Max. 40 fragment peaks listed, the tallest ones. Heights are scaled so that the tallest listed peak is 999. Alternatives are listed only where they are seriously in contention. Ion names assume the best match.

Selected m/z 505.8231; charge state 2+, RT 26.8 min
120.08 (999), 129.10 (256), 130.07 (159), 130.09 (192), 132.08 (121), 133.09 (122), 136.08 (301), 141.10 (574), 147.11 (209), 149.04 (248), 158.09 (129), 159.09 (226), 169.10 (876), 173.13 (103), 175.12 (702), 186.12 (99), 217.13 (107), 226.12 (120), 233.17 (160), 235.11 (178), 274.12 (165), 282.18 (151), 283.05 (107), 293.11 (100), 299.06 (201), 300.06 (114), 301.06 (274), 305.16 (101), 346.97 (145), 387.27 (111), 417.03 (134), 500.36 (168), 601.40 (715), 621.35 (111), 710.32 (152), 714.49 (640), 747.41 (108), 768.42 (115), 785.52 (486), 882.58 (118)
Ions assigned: 601.40 (y5), 175.12 (y1), 714.49 (y6), 785.52 (y7), 500.36 (y4), 282.18 (internal PAI), 158.09 (y1-NH3), 226.12 (b3), 882.58 (y8), 387.27 (y3)
Interpretation: GAPAITLLVR, 0.99
PTMs: none
Calculated monoisotopic mass: 1009.6284 Da
Error: +3.2 ppm
Peptide ends: one end was not made by the enzyme

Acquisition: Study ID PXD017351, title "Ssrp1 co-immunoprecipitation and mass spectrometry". Origin (species): Mus musculus. The study asks how the histone H2A/H2B chaperone FACT silences endogenous retroviruses in mouse embryonic stem cells. To find Ssrp1 interaction partners, HA-tagged Ssrp1 was immunoprecipitated from mouse embryonic stem cells and compared with cells expressing the HA tag alone. Conditions of this sample: strain: E14 embryonic stem cells; material: cells; treatment: bait: 3HA-Ssrp1; extract: anti-HA immunoprecipitation. The proteins were cleaved with trypsin. Spectra were acquired by HCD fragmentation; the instrument was Q Exactive.